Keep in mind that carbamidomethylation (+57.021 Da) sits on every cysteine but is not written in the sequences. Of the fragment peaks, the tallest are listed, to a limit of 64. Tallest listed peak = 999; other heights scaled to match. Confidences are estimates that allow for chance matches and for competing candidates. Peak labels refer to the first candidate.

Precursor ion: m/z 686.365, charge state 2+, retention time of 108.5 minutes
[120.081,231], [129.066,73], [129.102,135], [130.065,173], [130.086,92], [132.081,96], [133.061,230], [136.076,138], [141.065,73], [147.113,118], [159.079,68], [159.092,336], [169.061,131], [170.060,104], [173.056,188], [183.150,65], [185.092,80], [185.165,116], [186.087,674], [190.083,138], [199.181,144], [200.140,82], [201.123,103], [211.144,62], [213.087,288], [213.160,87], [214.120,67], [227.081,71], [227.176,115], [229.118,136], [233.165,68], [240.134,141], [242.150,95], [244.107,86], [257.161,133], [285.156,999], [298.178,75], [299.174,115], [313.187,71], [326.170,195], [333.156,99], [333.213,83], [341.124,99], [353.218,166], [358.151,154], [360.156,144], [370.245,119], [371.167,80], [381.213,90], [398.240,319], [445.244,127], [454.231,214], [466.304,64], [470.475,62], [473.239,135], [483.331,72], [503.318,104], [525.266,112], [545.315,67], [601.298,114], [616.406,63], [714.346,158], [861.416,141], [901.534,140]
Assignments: 133.061 (y1 +N); 190.083 (y2 +G); 714.346 (y7); 861.416 (y8 +F); 186.087 (b2 +AN); 285.156 (b3 +V); 398.240 (b4 +L); 173.056 (y2-17); 371.167 (y4-18); 169.061 (b2-17); 381.213 (b4-17); 257.161 (a3); 370.245 (a4); 313.187 (internal IQA); 326.170 (internal PDI); 360.156 (internal FPD); 454.231 (internal PDIQ); 473.239 (internal IFPD); 525.266 (internal PDIQA); 120.081 (imm F)
Peptide: ANVLIFPDIQAGN
Chance of being right: 0.99
Modifications: none; Molecular formula: C62H98N16O19; Matched intensity: 48%; Cleavages seen: 7 of 12; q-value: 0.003; Observed mass: 1370.715 Da; Stretches of unproven order: A1-N2, P7-A11

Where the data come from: The sample: organism: Clostridium kluyveri-dominated enrichment culture; material: cell pellet; medium: mineral medium. The protease here was trypsin. How were the spectra acquired? On Q Exactive, using HCD.